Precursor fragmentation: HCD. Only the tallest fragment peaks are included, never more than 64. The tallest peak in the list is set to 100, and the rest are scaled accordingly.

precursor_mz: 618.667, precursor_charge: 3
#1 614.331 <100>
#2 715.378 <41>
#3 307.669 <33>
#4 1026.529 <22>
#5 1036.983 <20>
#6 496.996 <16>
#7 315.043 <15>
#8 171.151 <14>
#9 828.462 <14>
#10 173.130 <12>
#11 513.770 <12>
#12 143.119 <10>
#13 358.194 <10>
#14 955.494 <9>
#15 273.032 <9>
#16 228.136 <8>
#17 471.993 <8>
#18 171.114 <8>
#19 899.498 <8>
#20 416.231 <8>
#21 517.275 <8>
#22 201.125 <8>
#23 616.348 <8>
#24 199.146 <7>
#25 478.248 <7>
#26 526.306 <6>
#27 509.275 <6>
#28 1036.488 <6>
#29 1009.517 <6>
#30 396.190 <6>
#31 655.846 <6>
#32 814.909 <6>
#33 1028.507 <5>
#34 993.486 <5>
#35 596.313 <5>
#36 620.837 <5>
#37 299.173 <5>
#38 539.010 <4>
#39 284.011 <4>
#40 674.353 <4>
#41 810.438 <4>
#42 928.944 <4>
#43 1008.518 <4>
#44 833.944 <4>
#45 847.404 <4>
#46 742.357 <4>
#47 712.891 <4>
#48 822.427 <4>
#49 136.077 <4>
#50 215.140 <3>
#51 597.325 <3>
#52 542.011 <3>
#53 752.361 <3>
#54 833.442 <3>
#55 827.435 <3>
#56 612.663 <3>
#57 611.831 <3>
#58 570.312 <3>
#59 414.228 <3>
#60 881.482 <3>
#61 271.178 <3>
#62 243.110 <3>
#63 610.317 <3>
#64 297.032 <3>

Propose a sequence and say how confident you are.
{"GLGANLTEAQALTPTGPSR": "99%"}

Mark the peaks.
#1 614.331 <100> y6+
#2 715.378 <41> y7+
#3 307.669 <33> y6++
#4 1026.529 <22> b11+
#5 1036.983 <20> n/a
#6 496.996 <16> n/a
#7 315.043 <15> n/a
#8 171.151 <14> n/a
#9 828.462 <14> y8+
#10 173.130 <12> n/a
#11 513.770 <12> n/a
#12 143.119 <10> a2+
#13 358.194 <10> y7++
#14 955.494 <9> b10+
#15 273.032 <9> n/a
#16 228.136 <8> b3+
#17 471.993 <8> n/a
#18 171.114 <8> b2+
#19 899.498 <8> y9+
#20 416.231 <8> y4+
#21 517.275 <8> y5+
#22 201.125 <8> n/a
#23 616.348 <8> n/a
#24 199.146 <7> n/a
#25 478.248 <7> n/a
#26 526.306 <6> b6+
#27 509.275 <6> b6-NH3+
#28 1036.488 <6> n/a
#29 1009.517 <6> n/a
#30 396.190 <6> b5-NH3+
#31 655.846 <6> y13-H2O++
#32 814.909 <6> n/a
#33 1028.507 <5> n/a
#34 993.486 <5> n/a
#35 596.313 <5> y6-H2O+
#36 620.837 <5> n/a
#37 299.173 <5> b4+
#38 539.010 <4> n/a
#39 284.011 <4> n/a
#40 674.353 <4> n/a
#41 810.438 <4> n/a
#42 928.944 <4> n/a
#43 1008.518 <4> b11-H2O+
#44 833.944 <4> y17-H2O++ M+1
#45 847.404 <4> n/a
#46 742.357 <4> n/a
#47 712.891 <4> n/a
#48 822.427 <4> n/a
#49 136.077 <4> n/a
#50 215.140 <3> internal-LT
#51 597.325 <3> n/a
#52 542.011 <3> n/a
#53 752.361 <3> n/a
#54 833.442 <3> y17-H2O++
#55 827.435 <3> b9+
#56 612.663 <3> prec-H2O+++
#57 611.831 <3> n/a
#58 570.312 <3> n/a
#59 414.228 <3> n/a
#60 881.482 <3> y9-H2O+
#61 271.178 <3> a4+
#62 243.110 <3> internal-GAN
#63 610.317 <3> b7-NH3+
#64 297.032 <3> n/a

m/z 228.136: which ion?
m/z 228.136 is due to b3+, that is, the first 3 residues (GLG), charge 1+.

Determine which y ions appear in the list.
y4, y5, y6, y7, y8 and y9.

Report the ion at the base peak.
The peak at m/z 614.331 is y6+: the last 6 residues (PTGPSR), charge 1+.